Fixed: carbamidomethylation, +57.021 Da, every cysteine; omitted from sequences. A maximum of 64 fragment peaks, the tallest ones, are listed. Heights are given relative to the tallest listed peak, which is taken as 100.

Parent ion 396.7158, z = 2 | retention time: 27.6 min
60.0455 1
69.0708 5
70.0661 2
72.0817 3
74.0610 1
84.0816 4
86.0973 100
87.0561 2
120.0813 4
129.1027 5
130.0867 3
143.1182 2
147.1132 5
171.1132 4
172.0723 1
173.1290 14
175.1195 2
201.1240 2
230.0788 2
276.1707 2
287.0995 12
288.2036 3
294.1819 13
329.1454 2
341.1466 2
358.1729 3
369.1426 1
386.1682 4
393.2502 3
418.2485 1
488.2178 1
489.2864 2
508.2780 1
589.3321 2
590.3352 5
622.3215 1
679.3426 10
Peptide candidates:
  IGNDVFK: 99%
Modified residues: none
Elemental formula: C36H57N9O11
Error: -0.9 ppm
Explained intensity: 80%
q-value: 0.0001
Precursor neutral mass: 791.417 Da
What each peak is: immonium L/I 86.0973, y2 294.1819, GND internal 287.0995, y6 679.3426, y1-H2O 129.1027, y1 147.1132, GNDV internal 386.1682, immonium F 120.0813, b2 171.1132, immonium K-NH3 84.0816, y3 393.2502, immonium V 72.0817, y1-NH3 130.0867, a2 143.1182, NDV internal 329.1454, immonium N 87.0561, ND internal 230.0788, y2-H2O 276.1707, y4 508.2780, y5 622.3215, GN internal 172.0723

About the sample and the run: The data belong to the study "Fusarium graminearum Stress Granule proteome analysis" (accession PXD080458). The sample under study is from Fusarium graminearum. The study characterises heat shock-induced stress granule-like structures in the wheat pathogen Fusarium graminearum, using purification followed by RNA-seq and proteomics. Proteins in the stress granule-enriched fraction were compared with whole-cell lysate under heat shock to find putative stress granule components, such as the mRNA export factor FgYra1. Conditions of this sample: extract: stress granule-enriched fraction. The peptides result from digestion with trypsin. Spectrometer: Q Exactive.